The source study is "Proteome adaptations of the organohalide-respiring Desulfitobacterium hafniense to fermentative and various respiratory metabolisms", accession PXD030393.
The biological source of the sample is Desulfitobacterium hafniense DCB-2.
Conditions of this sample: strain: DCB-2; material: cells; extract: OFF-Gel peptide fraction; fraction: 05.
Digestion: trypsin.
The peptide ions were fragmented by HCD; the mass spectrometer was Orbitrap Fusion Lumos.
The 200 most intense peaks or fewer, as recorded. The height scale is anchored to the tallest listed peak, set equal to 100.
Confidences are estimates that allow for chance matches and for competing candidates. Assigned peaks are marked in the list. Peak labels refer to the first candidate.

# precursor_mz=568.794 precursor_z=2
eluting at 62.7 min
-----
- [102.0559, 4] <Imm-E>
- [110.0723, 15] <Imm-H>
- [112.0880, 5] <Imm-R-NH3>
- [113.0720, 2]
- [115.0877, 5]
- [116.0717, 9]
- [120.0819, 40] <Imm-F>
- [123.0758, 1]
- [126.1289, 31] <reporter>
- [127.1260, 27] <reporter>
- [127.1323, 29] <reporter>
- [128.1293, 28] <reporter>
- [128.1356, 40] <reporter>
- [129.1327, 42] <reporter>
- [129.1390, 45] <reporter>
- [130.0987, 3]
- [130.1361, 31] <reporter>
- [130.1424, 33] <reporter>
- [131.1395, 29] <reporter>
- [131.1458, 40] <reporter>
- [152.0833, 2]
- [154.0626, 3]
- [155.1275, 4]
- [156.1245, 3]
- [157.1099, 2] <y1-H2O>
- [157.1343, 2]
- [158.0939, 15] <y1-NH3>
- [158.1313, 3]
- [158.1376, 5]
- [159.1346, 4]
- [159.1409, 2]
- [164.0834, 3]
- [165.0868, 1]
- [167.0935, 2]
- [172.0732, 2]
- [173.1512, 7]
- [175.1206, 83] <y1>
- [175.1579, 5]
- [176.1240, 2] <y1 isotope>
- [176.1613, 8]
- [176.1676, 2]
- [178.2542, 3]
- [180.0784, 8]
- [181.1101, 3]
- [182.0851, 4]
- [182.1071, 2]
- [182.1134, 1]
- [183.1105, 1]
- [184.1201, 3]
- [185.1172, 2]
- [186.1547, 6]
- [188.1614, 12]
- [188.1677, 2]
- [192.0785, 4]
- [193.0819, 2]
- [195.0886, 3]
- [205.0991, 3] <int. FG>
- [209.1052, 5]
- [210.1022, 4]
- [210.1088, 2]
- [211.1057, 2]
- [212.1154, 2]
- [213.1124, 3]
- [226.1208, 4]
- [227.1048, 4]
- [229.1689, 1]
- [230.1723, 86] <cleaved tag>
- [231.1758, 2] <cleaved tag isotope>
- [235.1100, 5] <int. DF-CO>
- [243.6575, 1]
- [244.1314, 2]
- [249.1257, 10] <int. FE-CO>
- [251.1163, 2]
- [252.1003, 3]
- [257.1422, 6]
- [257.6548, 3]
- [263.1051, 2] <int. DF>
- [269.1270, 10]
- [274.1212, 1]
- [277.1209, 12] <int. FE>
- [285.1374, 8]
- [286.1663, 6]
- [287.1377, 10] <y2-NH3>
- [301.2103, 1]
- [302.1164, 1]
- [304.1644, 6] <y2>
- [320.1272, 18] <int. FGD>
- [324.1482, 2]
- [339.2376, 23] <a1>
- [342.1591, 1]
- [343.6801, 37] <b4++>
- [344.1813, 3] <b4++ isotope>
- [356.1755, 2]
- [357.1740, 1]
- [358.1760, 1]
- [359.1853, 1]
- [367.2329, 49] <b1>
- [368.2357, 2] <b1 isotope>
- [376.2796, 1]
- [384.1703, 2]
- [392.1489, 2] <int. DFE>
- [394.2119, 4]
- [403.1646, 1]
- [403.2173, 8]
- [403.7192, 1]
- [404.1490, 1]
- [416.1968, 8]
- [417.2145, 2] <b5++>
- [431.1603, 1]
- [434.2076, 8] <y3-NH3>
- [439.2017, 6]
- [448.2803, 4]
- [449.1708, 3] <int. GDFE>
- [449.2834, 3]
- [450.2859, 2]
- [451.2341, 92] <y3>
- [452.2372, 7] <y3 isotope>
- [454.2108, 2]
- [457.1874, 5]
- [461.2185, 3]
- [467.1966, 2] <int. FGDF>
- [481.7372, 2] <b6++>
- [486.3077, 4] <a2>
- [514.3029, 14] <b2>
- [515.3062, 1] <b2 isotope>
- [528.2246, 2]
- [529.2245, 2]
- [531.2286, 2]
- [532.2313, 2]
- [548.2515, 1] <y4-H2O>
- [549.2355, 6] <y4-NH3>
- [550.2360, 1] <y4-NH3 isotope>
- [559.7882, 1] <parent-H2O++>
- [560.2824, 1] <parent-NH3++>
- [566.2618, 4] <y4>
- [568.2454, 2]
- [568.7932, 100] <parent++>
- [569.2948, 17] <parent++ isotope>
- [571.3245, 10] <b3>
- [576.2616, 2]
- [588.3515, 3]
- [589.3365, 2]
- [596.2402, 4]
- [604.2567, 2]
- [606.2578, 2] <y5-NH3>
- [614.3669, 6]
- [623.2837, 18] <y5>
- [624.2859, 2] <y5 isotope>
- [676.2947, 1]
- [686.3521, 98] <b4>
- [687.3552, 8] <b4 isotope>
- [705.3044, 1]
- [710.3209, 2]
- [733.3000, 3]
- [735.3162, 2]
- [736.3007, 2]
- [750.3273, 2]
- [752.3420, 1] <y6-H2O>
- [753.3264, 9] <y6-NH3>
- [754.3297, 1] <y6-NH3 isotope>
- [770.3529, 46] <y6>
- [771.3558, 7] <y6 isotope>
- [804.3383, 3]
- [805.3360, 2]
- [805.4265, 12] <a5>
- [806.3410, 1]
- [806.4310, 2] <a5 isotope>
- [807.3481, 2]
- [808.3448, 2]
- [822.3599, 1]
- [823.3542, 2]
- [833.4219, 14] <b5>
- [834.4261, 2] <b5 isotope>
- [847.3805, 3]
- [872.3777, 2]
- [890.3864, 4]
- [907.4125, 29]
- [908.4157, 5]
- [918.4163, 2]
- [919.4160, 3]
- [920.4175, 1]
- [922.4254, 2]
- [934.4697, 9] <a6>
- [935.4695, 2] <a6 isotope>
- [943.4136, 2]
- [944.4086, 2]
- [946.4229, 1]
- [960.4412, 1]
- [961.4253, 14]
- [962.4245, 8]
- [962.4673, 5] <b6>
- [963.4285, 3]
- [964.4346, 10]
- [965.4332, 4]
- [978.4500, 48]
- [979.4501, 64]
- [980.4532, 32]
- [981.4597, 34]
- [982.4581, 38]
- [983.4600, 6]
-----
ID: [TMT6plex]-HFGDFER
Reliability: high
Modified residues: a TMT 6/10/11-plex tag on the N-terminus; Matched intensity: 67%; Backbone bonds with an ion: 6 of 6; Source protein: Signal peptidase I (Dhaf_2722, B8FWD6); Protein positions: 74-80; Neutral mass: 1135.573 Da; Order not fixed by the main ion series: none